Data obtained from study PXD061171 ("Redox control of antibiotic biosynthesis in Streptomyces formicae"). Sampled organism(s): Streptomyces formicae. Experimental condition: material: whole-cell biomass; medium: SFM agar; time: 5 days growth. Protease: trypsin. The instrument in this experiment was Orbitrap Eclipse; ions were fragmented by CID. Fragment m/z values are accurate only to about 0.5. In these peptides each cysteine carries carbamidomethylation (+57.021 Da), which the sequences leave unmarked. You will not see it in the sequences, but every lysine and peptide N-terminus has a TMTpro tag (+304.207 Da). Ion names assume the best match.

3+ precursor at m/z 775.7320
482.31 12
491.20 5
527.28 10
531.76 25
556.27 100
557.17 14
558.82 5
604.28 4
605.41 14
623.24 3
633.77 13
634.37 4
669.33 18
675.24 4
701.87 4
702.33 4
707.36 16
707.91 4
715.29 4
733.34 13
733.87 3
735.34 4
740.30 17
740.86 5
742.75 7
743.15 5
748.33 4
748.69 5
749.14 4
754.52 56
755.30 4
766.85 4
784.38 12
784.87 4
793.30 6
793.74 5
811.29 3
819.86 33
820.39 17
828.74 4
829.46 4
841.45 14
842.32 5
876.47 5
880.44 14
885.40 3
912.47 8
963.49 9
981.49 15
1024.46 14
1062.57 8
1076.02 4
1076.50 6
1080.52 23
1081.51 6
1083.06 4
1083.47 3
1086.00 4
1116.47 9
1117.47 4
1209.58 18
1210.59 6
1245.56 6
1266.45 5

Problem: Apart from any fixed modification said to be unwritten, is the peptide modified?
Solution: Yes, it has oxidation on M10.

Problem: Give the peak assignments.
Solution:
y(4)	556.27
y(5)	669.33
y(6)	740.30
y(7)	841.45
y(8)	912.47
y(10)	1116.47
y(10)^2+	558.82
y(11)	1245.56
y(11)^2+	623.24
b(3)	604.28
b(4)	733.34
b(5)	880.44
b(6)	981.49
b(7)	1080.52
b(8)	1209.58
b(8)^2+	605.41
b(9)^2+	633.77
b(10)^2+	707.36
b(12)^2+	793.30
b(14)^2+	885.40
b(17)^2+	1076.02
b(6)-H2O	963.49
b(7)-H2O	1062.57
b(12)-H2O^2+	784.38
b(13)-H2O^2+	819.86
y(4) isotope	557.17
y(7) isotope	842.32
b(7) isotope	1081.51
y(10) isotope	1117.47
b(8) isotope	1210.59

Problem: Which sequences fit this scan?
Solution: ALDEFTVEGM[+15.9949]ATAIPFHR
P(correct): 99%

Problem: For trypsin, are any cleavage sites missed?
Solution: The peptide contains none.

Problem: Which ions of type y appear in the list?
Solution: y4, y5, y6, y7, y8, y10 and y11.

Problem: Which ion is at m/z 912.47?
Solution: m/z 912.47 is assigned as y(8), that is, the last 8 residues (ATAIPFHR), charge 1+.